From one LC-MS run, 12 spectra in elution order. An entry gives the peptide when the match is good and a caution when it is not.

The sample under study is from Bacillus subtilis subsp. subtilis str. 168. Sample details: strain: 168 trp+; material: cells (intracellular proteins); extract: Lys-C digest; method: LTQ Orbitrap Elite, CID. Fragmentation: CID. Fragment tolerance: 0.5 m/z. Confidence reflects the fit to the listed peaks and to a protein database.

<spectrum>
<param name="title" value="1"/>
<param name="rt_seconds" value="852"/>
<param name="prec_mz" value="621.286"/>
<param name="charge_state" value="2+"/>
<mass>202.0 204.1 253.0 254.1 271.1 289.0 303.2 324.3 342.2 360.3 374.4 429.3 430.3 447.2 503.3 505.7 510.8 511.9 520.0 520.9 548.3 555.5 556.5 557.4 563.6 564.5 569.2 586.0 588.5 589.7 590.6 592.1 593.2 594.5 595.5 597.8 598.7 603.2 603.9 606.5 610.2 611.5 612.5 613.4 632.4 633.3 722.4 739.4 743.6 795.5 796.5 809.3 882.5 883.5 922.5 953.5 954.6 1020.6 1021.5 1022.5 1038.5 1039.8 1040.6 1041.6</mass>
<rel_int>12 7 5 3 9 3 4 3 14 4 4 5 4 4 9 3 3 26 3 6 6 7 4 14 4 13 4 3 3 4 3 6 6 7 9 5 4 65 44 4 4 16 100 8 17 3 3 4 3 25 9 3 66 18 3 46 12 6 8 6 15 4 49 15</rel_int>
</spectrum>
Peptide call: unknown

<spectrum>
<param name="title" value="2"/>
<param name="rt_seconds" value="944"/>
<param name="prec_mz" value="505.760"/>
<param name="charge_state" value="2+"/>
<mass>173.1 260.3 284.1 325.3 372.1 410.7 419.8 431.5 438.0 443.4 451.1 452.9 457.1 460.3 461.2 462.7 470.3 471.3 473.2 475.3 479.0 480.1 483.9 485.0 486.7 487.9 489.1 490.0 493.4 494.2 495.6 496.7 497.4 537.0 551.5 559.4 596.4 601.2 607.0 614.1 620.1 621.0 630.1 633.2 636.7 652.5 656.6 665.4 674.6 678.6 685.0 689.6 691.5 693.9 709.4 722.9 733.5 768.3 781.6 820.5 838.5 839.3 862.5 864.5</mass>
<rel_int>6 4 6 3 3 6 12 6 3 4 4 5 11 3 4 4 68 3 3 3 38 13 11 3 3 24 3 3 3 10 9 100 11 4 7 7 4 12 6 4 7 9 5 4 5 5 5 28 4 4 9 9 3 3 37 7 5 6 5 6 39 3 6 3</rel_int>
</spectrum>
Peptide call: ATEGTAGYLK (99%)
Modified residues: none | Calculated monoisotopic mass: 1009.5080 Da | Species: Bacillus subtilis | Order taken from the database: A6-Y8
Ions assigned: 173.1 b2; 260.3 y2; 284.1 b3-H2O; 419.8 y8^2+; 460.3 b5; 470.3 y9^2+; 496.7 precursor-H2O^2+; 551.5 y5; 652.5 y6; 691.5 y7-H2O; 709.4 y7; 820.5 y8-H2O; 838.5 y8; 839.3 y8 iso1; 864.5 b9

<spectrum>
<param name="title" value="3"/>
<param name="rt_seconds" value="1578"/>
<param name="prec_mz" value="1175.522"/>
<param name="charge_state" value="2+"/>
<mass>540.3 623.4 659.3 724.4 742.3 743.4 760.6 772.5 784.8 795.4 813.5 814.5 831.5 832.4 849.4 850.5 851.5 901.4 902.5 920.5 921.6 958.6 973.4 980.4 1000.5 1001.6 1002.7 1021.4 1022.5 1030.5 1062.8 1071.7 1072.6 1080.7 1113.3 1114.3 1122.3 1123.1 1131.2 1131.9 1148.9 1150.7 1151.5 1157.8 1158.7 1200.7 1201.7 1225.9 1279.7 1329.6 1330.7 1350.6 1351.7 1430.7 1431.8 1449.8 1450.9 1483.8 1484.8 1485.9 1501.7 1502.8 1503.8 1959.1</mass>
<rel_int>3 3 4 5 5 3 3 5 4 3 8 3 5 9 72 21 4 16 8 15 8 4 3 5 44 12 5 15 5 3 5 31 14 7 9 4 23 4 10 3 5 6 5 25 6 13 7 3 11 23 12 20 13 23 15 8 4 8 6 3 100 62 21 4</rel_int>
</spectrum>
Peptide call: KQGEEEAEVAEETAPETETTTA (99%)
Modified residues: none | Calculated monoisotopic mass: 2349.0343 Da | Species: Bacillus subtilis | Order taken from the database: K1-A7, P15-E16, T17-T21
Ions assigned: 623.4 y6; 772.5 b7; 831.5 y8-H2O; 832.4 y8-NH3; 849.4 y8; 850.5 y8 iso1; 901.4 b8; 920.5 y9; 921.6 y9 iso1; 1000.5 b9; 1001.6 b9 iso1; 1021.4 y10; 1022.5 y10 iso1; 1071.7 b10; 1072.6 b10 iso1; 1131.2 b21^2+; 1150.7 y11; 1151.5 y11 iso1; 1200.7 b11; 1201.7 b11 iso1; 1279.7 y12; 1329.6 b12; 1330.7 b12 iso1; 1350.6 y13; 1351.7 y13 iso1; 1430.7 b13; 1431.8 b13 iso1; 1449.8 y14; 1450.9 y14 iso1; 1483.8 b14-H2O; 1501.7 b14; 1502.8 b14 iso1

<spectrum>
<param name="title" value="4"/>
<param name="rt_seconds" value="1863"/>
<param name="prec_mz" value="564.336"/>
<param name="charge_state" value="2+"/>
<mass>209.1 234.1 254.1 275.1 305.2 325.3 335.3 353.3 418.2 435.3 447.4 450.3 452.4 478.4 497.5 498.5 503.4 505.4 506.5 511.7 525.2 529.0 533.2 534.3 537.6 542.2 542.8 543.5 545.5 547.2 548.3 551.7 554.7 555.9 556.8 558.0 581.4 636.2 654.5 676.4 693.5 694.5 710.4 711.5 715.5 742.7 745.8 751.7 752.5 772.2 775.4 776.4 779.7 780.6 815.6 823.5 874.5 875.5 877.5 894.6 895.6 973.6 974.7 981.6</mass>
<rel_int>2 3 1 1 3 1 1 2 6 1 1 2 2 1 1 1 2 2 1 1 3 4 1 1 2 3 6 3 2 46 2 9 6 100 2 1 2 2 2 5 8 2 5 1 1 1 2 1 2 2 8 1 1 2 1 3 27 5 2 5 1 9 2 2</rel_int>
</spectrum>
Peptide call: [Delta:H(2)C(2)]-KVVVEEIASK (80%)
Ions assigned: 234.1 y2; 305.2 y3; 353.3 b3; 418.2 y4; 547.2 y5; 548.3 y5 iso1; 676.4 y6; 693.5 b6-NH3; 694.5 b6-NH3 iso1; 710.4 b6; 711.5 b6 iso1; 775.4 y7; 776.4 y7 iso1; 823.5 b7; 874.5 y8; 875.5 y8 iso1; 894.6 b8; 895.6 b8 iso1; 973.6 y9; 974.7 y9 iso1; 981.6 b9

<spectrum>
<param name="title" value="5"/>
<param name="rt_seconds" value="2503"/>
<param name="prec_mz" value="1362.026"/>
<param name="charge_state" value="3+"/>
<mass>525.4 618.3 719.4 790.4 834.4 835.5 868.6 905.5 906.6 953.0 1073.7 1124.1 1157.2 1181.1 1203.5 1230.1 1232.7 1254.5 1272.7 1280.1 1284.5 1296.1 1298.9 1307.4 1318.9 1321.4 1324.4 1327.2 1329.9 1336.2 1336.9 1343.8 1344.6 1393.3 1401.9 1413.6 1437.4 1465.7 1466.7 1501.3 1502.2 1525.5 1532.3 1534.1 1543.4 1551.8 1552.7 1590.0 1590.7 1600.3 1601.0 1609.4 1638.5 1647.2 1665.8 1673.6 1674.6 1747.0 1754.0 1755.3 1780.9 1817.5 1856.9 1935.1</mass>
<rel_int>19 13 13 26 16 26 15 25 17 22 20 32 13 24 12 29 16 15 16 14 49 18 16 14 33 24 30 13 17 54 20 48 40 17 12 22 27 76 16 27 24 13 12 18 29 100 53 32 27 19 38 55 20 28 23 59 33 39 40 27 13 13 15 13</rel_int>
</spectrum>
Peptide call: ITGTSNYEDTAGSDIVVITAGIARKPGMSRDDLVSTN[Deamidated]EK with an M+1 precursor (90%)
Modified residues: deamidation on N37 | Calculated monoisotopic mass: 4082.0114 Da | Species: Bacillus subtilis | Order taken from the database: G3-N6, S13-D14, V17-I18, A20-R24, K25-G27, M28-D32, L33-K39
Ions assigned: 719.4 b7-H2O; 1073.7 y20^2+; 1124.1 y21^2+; 1203.5 b24^2+; 1230.1 y23^2+; 1280.1 y24^2+; 1324.4 y38^3+; 1327.2 y25-H2O^2+; 1336.2 y25^2+; 1344.6 b27^2+; 1437.4 y27^2+; 1465.7 y28^2+; 1501.3 y29^2+; 1525.5 b15; 1551.8 y30^2+; 1600.3 y31-H2O^2+; 1609.4 y31^2+; 1647.2 b32^2+; 1673.6 y32^2+; 1755.3 y33^2+; 1935.1 y37^2+

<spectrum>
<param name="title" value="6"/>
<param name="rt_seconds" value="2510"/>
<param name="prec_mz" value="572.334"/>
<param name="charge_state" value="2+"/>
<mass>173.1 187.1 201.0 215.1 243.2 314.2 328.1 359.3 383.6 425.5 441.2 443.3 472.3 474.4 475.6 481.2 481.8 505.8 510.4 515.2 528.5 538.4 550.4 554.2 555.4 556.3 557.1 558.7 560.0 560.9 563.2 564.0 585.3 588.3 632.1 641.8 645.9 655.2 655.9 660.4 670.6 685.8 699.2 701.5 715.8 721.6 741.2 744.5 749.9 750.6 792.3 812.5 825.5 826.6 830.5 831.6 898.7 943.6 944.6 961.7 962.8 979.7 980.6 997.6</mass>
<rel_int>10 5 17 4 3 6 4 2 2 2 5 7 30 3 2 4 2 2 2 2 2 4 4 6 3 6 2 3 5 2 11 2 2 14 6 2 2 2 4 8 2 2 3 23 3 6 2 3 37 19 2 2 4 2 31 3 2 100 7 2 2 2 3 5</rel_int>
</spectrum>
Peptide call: TVLELNDLVK (99%)
Modified residues: none | Calculated monoisotopic mass: 1142.6547 Da | Species: Bacillus subtilis | Order taken from the database: T1-V2
Ions assigned: 173.1 a2; 201.0 b2; 314.2 b3; 359.3 y3; 443.3 b4; 472.3 y8^2+; 474.4 y4; 538.4 b5-H2O; 556.3 b5; 563.2 precursor-H2O^2+; 588.3 y5; 701.5 y6; 812.5 y7-H2O; 830.5 y7; 831.6 y7 iso1; 898.7 b8; 943.6 y8; 944.6 y8 iso1; 980.6 b9-NH3; 997.6 b9

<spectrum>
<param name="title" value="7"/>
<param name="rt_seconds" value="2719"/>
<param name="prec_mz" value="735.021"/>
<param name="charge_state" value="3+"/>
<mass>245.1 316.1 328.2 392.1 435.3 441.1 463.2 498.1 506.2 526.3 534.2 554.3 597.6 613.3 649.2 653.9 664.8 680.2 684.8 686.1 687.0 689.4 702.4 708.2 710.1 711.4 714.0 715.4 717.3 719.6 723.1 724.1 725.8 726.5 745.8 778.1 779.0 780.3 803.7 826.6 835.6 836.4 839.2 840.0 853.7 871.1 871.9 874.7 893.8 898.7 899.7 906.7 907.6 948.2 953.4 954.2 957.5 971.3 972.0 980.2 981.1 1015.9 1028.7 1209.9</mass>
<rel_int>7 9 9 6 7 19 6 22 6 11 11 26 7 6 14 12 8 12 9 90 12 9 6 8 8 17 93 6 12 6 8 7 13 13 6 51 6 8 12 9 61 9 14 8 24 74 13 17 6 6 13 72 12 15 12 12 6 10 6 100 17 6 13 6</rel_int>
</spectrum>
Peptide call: FPFAAN[Deamidated]GRALSLNETDGFM[Oxidation]K (98%)
Modified residues: deamidation on N6 and oxidation on M19 | Calculated monoisotopic mass: 2202.0416 Da | Species: Bacillus subtilis | Order taken from the database: G7-L12, N13-E14, F18-K20
Ions assigned: 245.1 b2; 392.1 b3; 441.1 y3; 463.2 b4; 498.1 y4; 506.2 a5; 534.2 b5; 613.3 y5; 649.2 b6; 653.9 y18^3+; 686.1 y19^3+; 714.0 y6; 778.1 y14^2+; 835.6 y15^2+; 853.7 b16^2+; 871.1 y16^2+; 906.7 y17^2+; 957.5 y8; 980.2 y18^2+

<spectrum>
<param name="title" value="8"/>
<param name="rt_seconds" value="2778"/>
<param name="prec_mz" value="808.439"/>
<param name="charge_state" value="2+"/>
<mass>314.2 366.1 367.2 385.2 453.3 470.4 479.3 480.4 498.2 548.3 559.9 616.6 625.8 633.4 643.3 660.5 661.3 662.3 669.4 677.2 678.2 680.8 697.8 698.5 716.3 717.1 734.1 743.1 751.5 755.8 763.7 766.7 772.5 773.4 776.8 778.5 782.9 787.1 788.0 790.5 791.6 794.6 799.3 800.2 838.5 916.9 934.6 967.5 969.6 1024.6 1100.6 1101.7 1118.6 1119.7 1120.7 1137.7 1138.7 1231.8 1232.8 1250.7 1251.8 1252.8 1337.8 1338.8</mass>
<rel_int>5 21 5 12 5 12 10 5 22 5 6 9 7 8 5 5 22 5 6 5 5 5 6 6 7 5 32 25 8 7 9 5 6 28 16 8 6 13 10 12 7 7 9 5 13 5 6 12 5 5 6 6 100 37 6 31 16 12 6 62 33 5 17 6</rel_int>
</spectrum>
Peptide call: ALAELPSREGLLSM[Oxidation]L (99%)
Modified residues: oxidation on M14 | Calculated monoisotopic mass: 1614.8651 Da | Species: Bacillus subtilis | Order taken from the database: L2-A3, P6-S7
Ions assigned: 366.1 y3; 385.2 b4; 470.4 a5; 479.3 y4; 498.2 b5; 559.9 y10^2+; 616.6 y11^2+; 680.8 y12^2+; 734.1 b14-H2O^2+; 743.1 b14^2+; 773.4 y14^2+; 778.5 y7; 799.3 precursor-H2O^2+; 838.5 b8; 934.6 y8; 967.5 b9; 1024.6 b10; 1100.6 y10-H2O; 1118.6 y10; 1119.7 y10 iso1; 1137.7 b11; 1138.7 b11 iso1; 1231.8 y11; 1250.7 b12; 1251.8 b12 iso1; 1337.8 b13; 1338.8 b13 iso1

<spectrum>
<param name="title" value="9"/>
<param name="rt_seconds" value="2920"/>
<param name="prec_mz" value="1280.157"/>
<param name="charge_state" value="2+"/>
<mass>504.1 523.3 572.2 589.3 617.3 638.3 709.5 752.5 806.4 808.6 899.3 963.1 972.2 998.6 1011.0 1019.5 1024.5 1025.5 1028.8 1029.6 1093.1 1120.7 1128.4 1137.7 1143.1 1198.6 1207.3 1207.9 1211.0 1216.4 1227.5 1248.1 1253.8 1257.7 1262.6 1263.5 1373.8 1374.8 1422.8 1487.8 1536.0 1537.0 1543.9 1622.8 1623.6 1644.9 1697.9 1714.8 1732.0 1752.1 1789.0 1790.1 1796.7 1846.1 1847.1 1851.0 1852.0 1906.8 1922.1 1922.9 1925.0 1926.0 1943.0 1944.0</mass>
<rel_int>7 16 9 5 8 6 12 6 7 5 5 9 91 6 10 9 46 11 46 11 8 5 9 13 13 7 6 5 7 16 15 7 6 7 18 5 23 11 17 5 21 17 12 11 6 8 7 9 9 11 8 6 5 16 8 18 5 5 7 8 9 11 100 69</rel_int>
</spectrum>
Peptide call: GAFVELPGGSTGLVHISEVADNYVK (99%)
Modified residues: none | Calculated monoisotopic mass: 2558.3017 Da | Species: Bacillus subtilis | Order taken from the database: G1-A2, F3-V4, G12-L13, V14-H15, N22-K25
Ions assigned: 523.3 y4; 589.3 a6; 617.3 b6; 638.3 y5; 709.5 y6; 808.6 y7; 963.1 y19-H2O^2+; 972.2 y19^2+; 998.6 b11-H2O; 1024.5 y9; 1025.5 y9 iso1; 1028.8 y20^2+; 1093.1 y21^2+; 1120.7 y10-NH3; 1137.7 y10; 1216.4 y23^2+; 1373.8 y12; 1374.8 y12 iso1; 1422.8 b15; 1536.0 b16; 1537.0 b16 iso1; 1543.9 y14; 1622.8 b17; 1644.9 y15; 1732.0 y16; 1752.1 b18; 1789.0 y17; 1790.1 y17 iso1; 1846.1 y18; 1847.1 y18 iso1; 1851.0 b19; 1852.0 b19 iso1; 1922.1 b20; 1922.9 b20 iso1; 1925.0 y19-H2O; 1943.0 y19; 1944.0 y19 iso1

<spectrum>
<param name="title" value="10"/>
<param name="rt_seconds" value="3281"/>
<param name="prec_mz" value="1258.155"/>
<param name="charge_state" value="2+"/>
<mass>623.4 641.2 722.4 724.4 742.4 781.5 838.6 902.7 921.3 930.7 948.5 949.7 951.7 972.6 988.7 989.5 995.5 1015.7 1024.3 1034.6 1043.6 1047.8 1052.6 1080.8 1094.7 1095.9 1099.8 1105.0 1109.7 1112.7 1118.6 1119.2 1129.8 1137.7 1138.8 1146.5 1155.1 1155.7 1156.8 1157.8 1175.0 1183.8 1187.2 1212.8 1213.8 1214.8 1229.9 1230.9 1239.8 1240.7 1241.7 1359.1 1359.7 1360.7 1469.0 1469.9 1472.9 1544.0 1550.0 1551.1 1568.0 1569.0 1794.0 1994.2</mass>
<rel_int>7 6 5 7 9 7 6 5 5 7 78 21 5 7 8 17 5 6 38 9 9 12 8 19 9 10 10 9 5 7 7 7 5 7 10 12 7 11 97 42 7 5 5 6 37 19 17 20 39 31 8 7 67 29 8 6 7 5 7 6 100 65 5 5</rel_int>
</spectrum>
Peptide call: ELLIPRSYAITPNVPEAETLTGM (99%)
Modified residues: none | Calculated monoisotopic mass: 2514.3040 Da | Species: Bacillus subtilis | Order taken from the database: E1-L3, P5-Y8, T11-N13, P15-E16, A17-E18, T19-L20, T21-G22
Ions assigned: 722.4 y7; 781.5 a7; 948.5 y9; 949.7 y9 iso1; 972.6 b8; 988.7 b18-H2O^2+; 1015.7 a9; 1024.3 y19^2+; 1043.6 b9; 1080.8 y20^2+; 1105.0 b20^2+; 1138.8 b10-H2O; 1156.8 b10; 1157.8 b10 iso1; 1183.8 b22^2+; 1229.9 a11; 1239.8 b11-H2O; 1240.7 b11-H2O iso1; 1359.7 y13; 1360.7 y13 iso1; 1469.0 b13; 1469.9 b13 iso1; 1472.9 y14; 1550.0 b14-H2O; 1551.1 b14-H2O iso1; 1568.0 b14; 1569.0 b14 iso1; 1994.2 b18

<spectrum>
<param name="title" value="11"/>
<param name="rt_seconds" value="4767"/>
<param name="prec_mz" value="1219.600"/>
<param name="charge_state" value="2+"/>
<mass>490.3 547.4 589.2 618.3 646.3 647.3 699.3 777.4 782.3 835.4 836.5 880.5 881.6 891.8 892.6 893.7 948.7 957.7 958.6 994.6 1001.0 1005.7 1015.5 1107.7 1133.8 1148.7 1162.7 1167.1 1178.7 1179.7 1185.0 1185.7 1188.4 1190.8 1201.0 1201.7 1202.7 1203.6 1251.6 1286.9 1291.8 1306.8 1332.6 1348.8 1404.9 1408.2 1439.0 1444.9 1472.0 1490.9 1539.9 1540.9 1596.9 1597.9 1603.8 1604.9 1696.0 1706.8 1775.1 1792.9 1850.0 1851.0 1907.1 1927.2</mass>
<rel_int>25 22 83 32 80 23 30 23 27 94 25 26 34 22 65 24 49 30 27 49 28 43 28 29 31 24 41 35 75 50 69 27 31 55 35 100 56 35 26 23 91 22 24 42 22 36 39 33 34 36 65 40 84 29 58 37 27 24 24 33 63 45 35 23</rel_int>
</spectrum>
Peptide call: none found

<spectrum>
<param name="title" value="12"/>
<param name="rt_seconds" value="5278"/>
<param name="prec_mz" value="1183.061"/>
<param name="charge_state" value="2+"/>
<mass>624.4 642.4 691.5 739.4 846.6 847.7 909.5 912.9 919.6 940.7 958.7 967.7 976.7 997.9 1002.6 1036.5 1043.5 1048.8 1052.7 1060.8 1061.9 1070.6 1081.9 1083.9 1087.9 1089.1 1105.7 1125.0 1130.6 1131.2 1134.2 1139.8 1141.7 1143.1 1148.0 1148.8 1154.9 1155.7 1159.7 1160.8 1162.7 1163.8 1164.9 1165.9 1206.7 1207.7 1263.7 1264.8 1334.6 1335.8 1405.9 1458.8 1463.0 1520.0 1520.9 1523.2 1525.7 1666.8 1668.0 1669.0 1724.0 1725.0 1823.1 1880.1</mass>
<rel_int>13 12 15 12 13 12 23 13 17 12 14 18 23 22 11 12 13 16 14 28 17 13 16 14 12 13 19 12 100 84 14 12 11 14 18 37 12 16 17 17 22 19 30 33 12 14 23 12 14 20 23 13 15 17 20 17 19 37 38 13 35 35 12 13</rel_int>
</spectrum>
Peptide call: NEEIGVGFNAATGEWVNM[Carbamidomethyl]IEK (40%); else NEEIGVGFNAATGEWVNMIE[Carbamidomethyl]K (25%); else NEEIGVGFNAATGE[Carbamidomethyl]WVNMIEK (5%)
Positional isomers that this scan does not fully resolve.
Ions assigned under the best match: 624.4 b6-H2O; 642.4 b6; 691.5 y5; 846.6 b8; 940.7 y17^2+; 958.7 y7-H2O; 976.7 y7; 1105.7 y8; 1162.7 y9; 1163.8 y9 iso1; 1263.7 y10; 1264.8 y10 iso1; 1405.9 y12; 1666.8 y14; 1668.0 y14 iso1; 1724.0 y15; 1725.0 y15 iso1; 1823.1 y16; 1880.1 y17